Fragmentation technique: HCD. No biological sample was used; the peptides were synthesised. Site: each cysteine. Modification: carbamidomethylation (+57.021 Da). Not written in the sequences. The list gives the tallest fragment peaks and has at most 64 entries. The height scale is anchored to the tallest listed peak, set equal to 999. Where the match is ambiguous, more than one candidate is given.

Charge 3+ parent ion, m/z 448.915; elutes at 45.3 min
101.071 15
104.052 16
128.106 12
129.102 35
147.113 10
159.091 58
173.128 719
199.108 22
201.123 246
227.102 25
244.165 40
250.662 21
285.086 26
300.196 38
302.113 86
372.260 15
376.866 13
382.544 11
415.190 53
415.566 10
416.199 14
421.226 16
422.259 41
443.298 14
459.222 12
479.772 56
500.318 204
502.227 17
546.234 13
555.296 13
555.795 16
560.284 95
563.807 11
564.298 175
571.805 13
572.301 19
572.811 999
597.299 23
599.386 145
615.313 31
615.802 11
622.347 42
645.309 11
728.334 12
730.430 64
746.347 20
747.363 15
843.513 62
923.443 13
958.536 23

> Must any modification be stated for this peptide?
None.

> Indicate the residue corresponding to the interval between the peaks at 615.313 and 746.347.
Taking the difference yields 131.034, in agreement with methionine (M), residue mass 131.040.

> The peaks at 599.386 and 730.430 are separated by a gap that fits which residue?
The interval measures 131.044 and matches methionine (M), residue mass 131.040.

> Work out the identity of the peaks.
y1 147.113; y2 244.165; y3 372.260; y4 443.298; y5 500.318; y5^2+ 250.662; y6 599.386; y6^2+ 300.196; y7 730.430; y8 843.513; y8^2+ 422.259; y9 958.536; y9^2+ 479.772; y10^2+ 572.811; y11^2+ 622.347; b2 201.123; b4 502.227; b5 615.313; b6 746.347; y1-18 129.102; y10-18^2+ 563.807; y10-17^2+ 564.298; b5-18 597.299; a2 173.128; int WD 302.113; int WDLM 546.234; immonium M 104.052; immonium W 159.091

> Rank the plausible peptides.
TVWDLMVGAKPK
Chance of being right: 99%

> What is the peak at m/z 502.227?
The ion at m/z 502.227 is b4, corresponding to the first 4 residues (TVWD), charge 1+.

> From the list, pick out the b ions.
b2, b4, b5 and b6.